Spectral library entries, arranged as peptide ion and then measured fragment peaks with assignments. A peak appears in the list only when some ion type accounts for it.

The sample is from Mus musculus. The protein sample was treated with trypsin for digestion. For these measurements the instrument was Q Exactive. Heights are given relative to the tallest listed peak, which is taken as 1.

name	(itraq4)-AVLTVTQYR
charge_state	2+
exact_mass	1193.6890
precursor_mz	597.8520
#mz	INTENSITY	ion
136.076	0.15	imm. Y
145.108	0.35	whole tag
158.092	0.14	y1-NH3
175.119	0.52	y1
188.151	0.19	a1
216.146	0.44	b1
230.113	0.08	internal TQ
287.220	0.13	a2
315.215	0.40	b2
321.155	0.17	y2-NH3
338.182	1.00	y2
428.299	0.20	b3
511.336	0.20	b4-H2O
529.347	0.09	b4
567.289	0.16	y4
666.358	0.18	y5
767.405	0.65	y6
880.489	0.63	y7
979.557	0.55	y8
Confidence in the match: 0.99

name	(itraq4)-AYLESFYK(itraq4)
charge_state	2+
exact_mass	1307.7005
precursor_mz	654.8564
#mz	INTENSITY	ion
120.081	0.19	imm. F
136.076	0.12	imm. Y
145.108	0.34	whole tag
188.151	0.18	a1
216.145	0.33	b1
291.215	1.00	y1
379.210	0.41	b2
454.278	0.59	y2
464.299	0.16	a3
492.295	0.25	b3
601.348	0.24	y3
621.337	0.23	b4
688.380	0.44	y4
799.412	0.12	y5-H2O
817.422	0.33	y5
930.507	0.24	y6
1093.569	0.22	y7
Confidence in the match: 0.99

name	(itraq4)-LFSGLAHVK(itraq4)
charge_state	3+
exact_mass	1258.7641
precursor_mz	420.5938
#mz	INTENSITY	ion
110.071	0.78	imm. H
120.081	0.19	imm. F
145.108	0.45	whole tag
181.108	0.05	internal AH-CO
209.103	0.12	internal AH
209.140	0.14	internal HV-CO
230.198	0.18	a1
237.135	0.08	internal HV
258.193	0.33	b1
264.175	0.28	y3++
291.215	1.00	y1
299.693	0.04	y4++
308.172	0.03	internal AHV
390.283	0.85	y2
405.261	0.07	b2
474.283	0.11	b3-H2O
492.294	0.08	b3
527.343	0.16	y3
531.305	0.27	b4-H2O
549.315	0.56	b4
598.380	0.08	y4
634.405	0.14	a5
662.400	0.22	b5
733.438	0.09	b6
Confidence in the match: 0.99

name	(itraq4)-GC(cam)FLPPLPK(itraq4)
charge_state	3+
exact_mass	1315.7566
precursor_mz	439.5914
#mz	INTENSITY	ion
120.081	0.12	imm. F
145.108	0.08	whole tag
183.149	0.09	internal LP-CO
194.638	0.05	y2++
211.144	0.04	internal LP
291.215	0.36	y1
334.167	0.07	a2
348.233	0.06	y5++
362.162	0.28	b2
370.257	0.03	y2-H2O
388.268	1.00	y2
481.235	0.26	a3
501.352	0.05	y3
509.230	0.60	b3
594.320	0.11	a4
598.406	0.07	y4
622.315	0.41	b4
695.459	0.04	y5
Confidence in the match: 0.99